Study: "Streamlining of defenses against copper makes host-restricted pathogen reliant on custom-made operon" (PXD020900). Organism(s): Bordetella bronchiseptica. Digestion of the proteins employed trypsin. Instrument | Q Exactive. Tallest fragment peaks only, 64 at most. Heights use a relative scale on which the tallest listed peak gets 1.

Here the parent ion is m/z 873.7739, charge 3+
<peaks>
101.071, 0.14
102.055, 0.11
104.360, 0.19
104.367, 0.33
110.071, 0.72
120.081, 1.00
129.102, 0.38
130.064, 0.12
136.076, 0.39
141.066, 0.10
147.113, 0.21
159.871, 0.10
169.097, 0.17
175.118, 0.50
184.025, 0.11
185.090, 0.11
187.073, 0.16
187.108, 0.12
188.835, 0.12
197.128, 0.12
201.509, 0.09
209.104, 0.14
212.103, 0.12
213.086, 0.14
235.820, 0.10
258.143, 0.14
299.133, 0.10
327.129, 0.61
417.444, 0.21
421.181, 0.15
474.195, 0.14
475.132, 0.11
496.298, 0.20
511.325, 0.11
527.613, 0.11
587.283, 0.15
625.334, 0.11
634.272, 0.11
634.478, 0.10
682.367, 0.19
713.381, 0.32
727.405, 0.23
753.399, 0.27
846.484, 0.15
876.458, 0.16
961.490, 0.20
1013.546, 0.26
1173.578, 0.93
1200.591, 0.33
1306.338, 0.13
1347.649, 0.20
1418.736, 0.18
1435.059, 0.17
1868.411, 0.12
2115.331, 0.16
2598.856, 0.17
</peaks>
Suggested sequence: LRETGVAFPNDFVPDAHAADLHAR
Match confidence: probable
Alternatives: none found
PTMs: none
Molecular formula: C116H175N35O35
Precursor error: +0.3 ppm
Intensity explained: 54%
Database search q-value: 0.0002
From protein: Lysine--tRNA ligase (lysS, Q7WK46)
Position in protein: 27-50
Organism: Bordetella bronchiseptica
Residues the ladder does not order: L1-A7, F8-D11, P14-D15, A16-H17, A19-D20, L21-A23
Labelled peaks:
<peaks>
101.071, 0.14 [?]
102.055, 0.11 [immonium E]
104.360, 0.19 [?]
104.367, 0.33 [?]
110.071, 0.72 [immonium H]
120.081, 1.00 [immonium F]
129.102, 0.38 [?]
130.064, 0.12 [?]
136.076, 0.39 [?]
141.066, 0.10 [?]
147.113, 0.21 [?]
159.871, 0.10 [?]
169.097, 0.17 [?]
175.118, 0.50 [y1]
184.025, 0.11 [?]
185.090, 0.11 [int PD-CO]
187.073, 0.16 [?]
187.108, 0.12 [?]
188.835, 0.12 [?]
197.128, 0.12 [int VP]
201.509, 0.09 [?]
209.104, 0.14 [int AH]
212.103, 0.12 [int PN]
213.086, 0.14 [int PD]
235.820, 0.10 [?]
258.143, 0.14 [int TGV]
299.133, 0.10 [?]
327.129, 0.61 [int PND]
417.444, 0.21 [?]
421.181, 0.15 [int PDAH]
474.195, 0.14 [int FPND]
475.132, 0.11 [?]
496.298, 0.20 [y4]
511.325, 0.11 [?]
527.613, 0.11 [?]
587.283, 0.15 [y11++]
625.334, 0.11 [?]
634.272, 0.11 [?]
634.478, 0.10 [?]
682.367, 0.19 [y6]
713.381, 0.32 [?]
727.405, 0.23 [b7]
753.399, 0.27 [y7]
846.484, 0.15 [?]
876.458, 0.16 [?]
961.490, 0.20 [y9]
1013.546, 0.26 [?]
1173.578, 0.93 [y11]
1200.591, 0.33 [b11]
1306.338, 0.13 [?]
1347.649, 0.20 [b12]
1418.736, 0.18 [?]
1435.059, 0.17 [?]
1868.411, 0.12 [?]
2115.331, 0.16 [?]
2598.856, 0.17 [?]
</peaks>